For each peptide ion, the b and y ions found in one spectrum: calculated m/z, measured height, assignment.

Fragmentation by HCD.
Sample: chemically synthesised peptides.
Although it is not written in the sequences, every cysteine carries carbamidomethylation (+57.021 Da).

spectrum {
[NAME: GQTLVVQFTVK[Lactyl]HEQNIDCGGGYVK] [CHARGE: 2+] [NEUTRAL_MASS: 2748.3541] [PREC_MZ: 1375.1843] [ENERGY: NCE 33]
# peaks
#1 186.087 = 55 [b2]
#2 287.135 = 100 [b3]
#3 400.219 = 49 [b4]
#4 499.287 = 56 [b5]
}

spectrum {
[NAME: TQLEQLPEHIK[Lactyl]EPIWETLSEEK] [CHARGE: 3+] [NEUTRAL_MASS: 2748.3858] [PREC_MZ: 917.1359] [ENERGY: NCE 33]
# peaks
#1 147.113 = 11 [y1]
#2 230.114 = 100 [b2]
#3 276.155 = 12 [y2]
#4 343.198 = 21 [b3]
#5 405.198 = 5 [y3]
#6 472.240 = 6 [b4]
#7 492.230 = 21 [y4]
#8 600.299 = 3 [b5]
#9 605.314 = 6 [y5]
#10 695.372 = 2 [b11^2]
#11 706.362 = 18 [y6]
#12 713.383 = 4 [b6]
#13 835.404 = 13 [y7]
#14 905.965 = 8 [y14^2]
#15 1019.012 = 28 [y16^2]
#16 1021.484 = 27 [y8]
#17 1075.554 = 8 [y17^2]
#18 1076.537 = 12 [b9]
#19 1134.568 = 4 [y9]
#20 1204.105 = 9 [y19^2]
#21 1231.620 = 43 [y10]
#22 1260.647 = 15 [y20^2]
#23 1360.663 = 23 [y11]
#24 1518.780 = 4 [b12]
#25 1560.779 = 16 [y12]
#26 1673.863 = 6 [y13]
#27 1810.922 = 3 [y14]
}

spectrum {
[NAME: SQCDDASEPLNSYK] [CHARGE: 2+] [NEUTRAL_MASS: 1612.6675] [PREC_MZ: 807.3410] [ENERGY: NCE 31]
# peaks
#1 147.113 = 35 [y1]
#2 216.098 = 100 [b2]
#3 310.176 = 16 [y2]
#4 376.129 = 8 [b3]
#5 397.208 = 17 [y3]
#6 491.155 = 6 [b4]
#7 511.251 = 32 [y4]
#8 562.267 = 1 [y10^2]
#9 619.780 = 4 [y11^2]
#10 624.335 = 5 [y5]
#11 677.220 = 6 [b6]
#12 721.388 = 99 [y6]
#13 850.430 = 19 [y7]
#14 937.463 = 34 [y8]
#15 1008.500 = 20 [y9]
#16 1123.527 = 22 [y10]
#17 1238.554 = 14 [y11]
#18 1398.584 = 26 [y12]
}

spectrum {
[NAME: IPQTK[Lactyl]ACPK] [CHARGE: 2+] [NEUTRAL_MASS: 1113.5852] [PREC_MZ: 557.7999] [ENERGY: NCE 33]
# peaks
#1 147.113 = 27 [y1]
#2 211.144 = 29 [b2]
#3 244.166 = 100 [y2]
#4 339.203 = 8 [b3]
#5 404.196 = 2 [y3]
#6 440.250 = 4 [b4]
#7 640.366 = 4 [b5]
#8 711.404 = 5 [b6]
}

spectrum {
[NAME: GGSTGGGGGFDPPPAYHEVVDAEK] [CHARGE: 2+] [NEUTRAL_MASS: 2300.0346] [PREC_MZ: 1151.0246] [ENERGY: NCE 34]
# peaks
#1 147.113 = 13 [y1]
#2 347.193 = 12 [y3]
#3 462.219 = 11 [y4]
#4 474.194 = 11 [b7]
#5 561.288 = 10 [y5]
#6 660.356 = 13 [y6]
#7 726.362 = 22 [y13^2]
#8 850.333 = 21 [b11]
#9 926.458 = 15 [y8]
#10 1257.611 = 25 [y11]
#11 1354.664 = 37 [y12]
#12 1451.717 = 100 [y13]
}

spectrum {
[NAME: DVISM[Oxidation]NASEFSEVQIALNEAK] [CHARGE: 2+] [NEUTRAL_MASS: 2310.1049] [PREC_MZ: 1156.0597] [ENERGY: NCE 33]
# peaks
#1 147.113 = 21 [y1]
#2 215.103 = 20 [b2]
#3 218.150 = 21 [y2]
#4 461.235 = 26 [y4]
#5 574.320 = 28 [y5]
#6 601.325 = 100 [y11^2]
#7 645.357 = 62 [y6]
#8 758.441 = 21 [y7]
#9 1114.610 = 26 [y10]
#10 1564.785 = 24 [y14]
}